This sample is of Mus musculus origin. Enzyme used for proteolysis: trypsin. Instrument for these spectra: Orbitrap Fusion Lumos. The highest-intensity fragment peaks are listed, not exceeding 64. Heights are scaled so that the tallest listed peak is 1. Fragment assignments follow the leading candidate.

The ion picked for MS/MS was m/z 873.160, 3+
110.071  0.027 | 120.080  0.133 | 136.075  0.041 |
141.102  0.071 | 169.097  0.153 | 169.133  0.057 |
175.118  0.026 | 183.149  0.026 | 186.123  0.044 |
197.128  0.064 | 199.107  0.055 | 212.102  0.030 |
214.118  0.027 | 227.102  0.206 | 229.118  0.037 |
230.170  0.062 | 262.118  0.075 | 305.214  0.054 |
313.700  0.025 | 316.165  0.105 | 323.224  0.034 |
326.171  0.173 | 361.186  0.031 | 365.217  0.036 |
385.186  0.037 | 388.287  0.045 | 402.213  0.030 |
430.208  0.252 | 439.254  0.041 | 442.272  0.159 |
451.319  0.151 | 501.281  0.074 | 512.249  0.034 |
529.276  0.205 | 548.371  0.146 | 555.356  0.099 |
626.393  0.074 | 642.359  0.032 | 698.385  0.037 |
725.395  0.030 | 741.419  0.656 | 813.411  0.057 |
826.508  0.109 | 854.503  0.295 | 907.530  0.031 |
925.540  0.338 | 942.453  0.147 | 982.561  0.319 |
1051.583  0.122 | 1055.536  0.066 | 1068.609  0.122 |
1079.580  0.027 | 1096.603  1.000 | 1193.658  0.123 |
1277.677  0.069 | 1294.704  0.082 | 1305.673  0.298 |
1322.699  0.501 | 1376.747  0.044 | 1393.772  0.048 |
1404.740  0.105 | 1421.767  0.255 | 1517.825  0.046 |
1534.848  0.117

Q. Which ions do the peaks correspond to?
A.
* 110.071 = Imm-H
* 120.080 = Imm-F
* 141.102 = internal-PA-CO
* 169.097 = internal-PA
* 169.133 = internal-PV-CO
* 186.123 = internal-NV-CO
* 197.128 = internal-PV
* 199.107 = internal-PE-CO
* 212.102 = internal-NP
* 214.118 = internal-NV
* 227.102 = internal-PE
* 229.118 = y2-NH3
* 262.118 = internal-FN
* 305.214 = cleaved tag
* 313.700 = b3++
* 316.165 = internal-PAF
* 326.171 = internal-PEV
* 361.186 = internal-FNV
* 365.217 = internal-PVPA
* 430.208 = internal-PAFN
* 439.254 = internal-PEVI
* 442.272 = b1
* 529.276 = internal-PAFNV
* 555.356 = b2
* 626.393 = b3
* 642.359 = internal-PAFNVI
* 741.419 = b4
* 826.508 = a5
* 854.503 = b5
* 907.530 = b6-H2O
* 925.540 = b6
* 982.561 = b7
* 1068.609 = a8
* 1079.580 = b8-NH3
* 1096.603 = b8
* 1193.658 = b9
* 1294.704 = a10
* 1305.673 = b10-NH3
* 1322.699 = b10
* 1393.772 = a11
* 1404.740 = b11-NH3
* 1421.767 = b11
* 1517.825 = b12-NH3
* 1534.848 = b12

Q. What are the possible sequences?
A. [TMTpro]-HIADLAGNPEVILPVPAFNVIN
Probability correct: 0.99

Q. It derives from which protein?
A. Alpha-enolase (Eno1, P17182), residues 133 to 154; number of other genes with the same peptide: 1.

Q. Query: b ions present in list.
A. b1, b2, b3, b4, b5, b6, b7, b8, b9, b10, b11 and b12.

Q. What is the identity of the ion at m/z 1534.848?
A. The ion at m/z 1534.848 is b12, corresponding to the first 12 residues (HIADLAGNPEVI), charge 1+.